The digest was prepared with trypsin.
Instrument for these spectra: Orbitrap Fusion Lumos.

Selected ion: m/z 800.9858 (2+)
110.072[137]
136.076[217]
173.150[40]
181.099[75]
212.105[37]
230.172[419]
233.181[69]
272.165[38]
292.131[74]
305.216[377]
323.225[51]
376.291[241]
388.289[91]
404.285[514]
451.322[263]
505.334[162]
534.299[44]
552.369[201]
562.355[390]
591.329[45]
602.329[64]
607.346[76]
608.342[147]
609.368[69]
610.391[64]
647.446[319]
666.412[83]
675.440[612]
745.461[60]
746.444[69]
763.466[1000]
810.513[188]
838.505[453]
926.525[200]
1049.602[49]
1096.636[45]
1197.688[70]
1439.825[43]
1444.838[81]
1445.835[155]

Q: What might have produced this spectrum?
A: (tmtpro)-VTGLYPNTK(tmtpro) - secure, 99%

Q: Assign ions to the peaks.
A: {"immonium Y": 136.076, "internal PN": 212.105, "whole tag": 305.216, "a1": 376.291, "b1": 404.285, "y1": 451.322, "b2": 505.334, "y2": 552.369, "b3": 562.355, "a4": 647.446, "y3": 666.412, "b4": 675.440, "y4-H2O": 745.461, "y4-NH3": 746.444, "y4": 763.466, "a5": 810.513, "b5": 838.505, "y5": 926.525, "b7": 1049.602, "y7": 1096.636, "y8": 1197.688}

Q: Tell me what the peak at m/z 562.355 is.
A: That's b3 at m/z 562.355, in other words the first 3 residues (VTG), charge 1+.

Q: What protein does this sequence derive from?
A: Contactin-2 (Cntn2, Q61330), residues 877 to 885.